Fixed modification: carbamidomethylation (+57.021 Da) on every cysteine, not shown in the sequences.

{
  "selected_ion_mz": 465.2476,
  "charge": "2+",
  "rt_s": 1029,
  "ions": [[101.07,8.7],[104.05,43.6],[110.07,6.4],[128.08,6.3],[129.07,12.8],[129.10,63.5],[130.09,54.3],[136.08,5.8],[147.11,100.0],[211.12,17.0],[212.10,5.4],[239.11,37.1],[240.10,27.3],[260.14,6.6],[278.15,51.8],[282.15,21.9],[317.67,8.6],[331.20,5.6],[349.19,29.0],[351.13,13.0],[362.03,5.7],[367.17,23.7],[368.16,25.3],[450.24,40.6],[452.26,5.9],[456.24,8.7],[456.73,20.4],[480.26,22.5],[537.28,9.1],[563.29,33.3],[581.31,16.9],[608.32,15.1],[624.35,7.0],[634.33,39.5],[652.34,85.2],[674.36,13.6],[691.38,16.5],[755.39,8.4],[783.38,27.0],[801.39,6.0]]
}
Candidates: no reliable match

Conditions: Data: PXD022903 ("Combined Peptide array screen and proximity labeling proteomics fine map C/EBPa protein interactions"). Organism of origin: Homo sapiens. Recorded for this sample: strain: NB4; material: cells; extract: neutravidin pulldown of biotinylated proteins; method: BioID, label-free DDA, Q Exactive HF-X. The proteins were cleaved with trypsin. MS/MS fragmentation: HCD.